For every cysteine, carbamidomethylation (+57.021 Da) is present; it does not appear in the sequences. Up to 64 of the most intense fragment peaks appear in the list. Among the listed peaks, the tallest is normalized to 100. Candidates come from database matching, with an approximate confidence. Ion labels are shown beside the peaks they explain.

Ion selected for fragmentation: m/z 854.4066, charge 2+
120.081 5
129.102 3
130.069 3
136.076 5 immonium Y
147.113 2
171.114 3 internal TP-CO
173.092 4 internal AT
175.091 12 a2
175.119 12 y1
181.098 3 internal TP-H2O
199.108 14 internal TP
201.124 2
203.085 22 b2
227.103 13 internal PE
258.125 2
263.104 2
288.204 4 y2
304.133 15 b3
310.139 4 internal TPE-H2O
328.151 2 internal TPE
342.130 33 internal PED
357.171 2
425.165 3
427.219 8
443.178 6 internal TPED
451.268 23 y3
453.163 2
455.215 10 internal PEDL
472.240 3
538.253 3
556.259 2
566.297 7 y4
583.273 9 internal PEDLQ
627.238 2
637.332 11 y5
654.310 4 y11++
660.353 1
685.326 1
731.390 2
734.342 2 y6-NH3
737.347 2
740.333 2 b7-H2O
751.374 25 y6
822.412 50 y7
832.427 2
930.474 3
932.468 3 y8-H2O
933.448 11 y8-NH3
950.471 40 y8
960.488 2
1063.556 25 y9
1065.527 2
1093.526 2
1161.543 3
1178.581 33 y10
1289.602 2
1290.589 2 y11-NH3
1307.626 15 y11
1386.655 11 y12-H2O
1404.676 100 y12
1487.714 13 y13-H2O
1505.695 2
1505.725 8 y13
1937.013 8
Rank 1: MATPEDLQANADYIR
Probability correct: 0.99
Elemental formula: C72H114N20O26S | Calculated monoisotopic mass: 1706.7934 Da | Error: +3.1 ppm | Explained intensity: 88% | Cleavages seen: 13 of 14 | Source protein: Biotin carboxylase (SMACR_09567, A0A8S8ZG96) | Residues: 90-104 | Species: Sordaria macrospora | Cleavage: one end was not made by the enzyme | Order not shown by the fragments: M1-A2

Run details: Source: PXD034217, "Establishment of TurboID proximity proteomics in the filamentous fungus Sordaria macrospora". The sample derives from Sordaria macrospora. Sample details: material: mycelium; medium: Sordaria Westergaard's medium with 50 nM biotin and 40 mg/L arginine; time: 4 days growth; treatment: biotin boost 10 µM, 30 min; extract: biotin affinity purification (Strep-Tactin). Proteins were proteolysed with trypsin. Instrument of acquisition: Q Exactive HF. These are deconvoluted peaks, so an ion of higher charge, the precursor included, can appear at its 1+ m/z.